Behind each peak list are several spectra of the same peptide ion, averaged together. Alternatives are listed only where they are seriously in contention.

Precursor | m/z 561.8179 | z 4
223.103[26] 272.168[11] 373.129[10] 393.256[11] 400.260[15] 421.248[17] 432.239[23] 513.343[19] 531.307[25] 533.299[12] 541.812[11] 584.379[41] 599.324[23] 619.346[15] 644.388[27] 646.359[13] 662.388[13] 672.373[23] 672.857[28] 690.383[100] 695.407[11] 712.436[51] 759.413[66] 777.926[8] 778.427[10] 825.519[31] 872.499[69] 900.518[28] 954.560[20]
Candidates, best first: {"AVLHPTAPLFDQELQALKPR": "very strong, 99%"}
Elemental formula: C103H166N28O28 | Calculated mass: 2243.2426 Da | Backbone bonds with an ion: 13 of 19 | Residues the ladder does not order: A1-H4, P5-T6, P8-L9, P19-R20
Matched peaks:
ion	m/z
y2	272.168
y3	400.260
y4	513.343
y5	584.379
y6	712.436
y7	825.519
y8	954.560
y9++	541.812
y10++	599.324
y11++	672.857
y13++	777.926
b4	421.248
b6	619.346
b7	690.383
b9	900.518
y6-NH3	695.407
y9-NH3++	533.299
b7-H2O	672.373
a4	393.256
a7	662.388
internal DQE	373.129
y13++ isotope	778.427

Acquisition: Species of origin: Zea mays. Fragmentation technique: CID.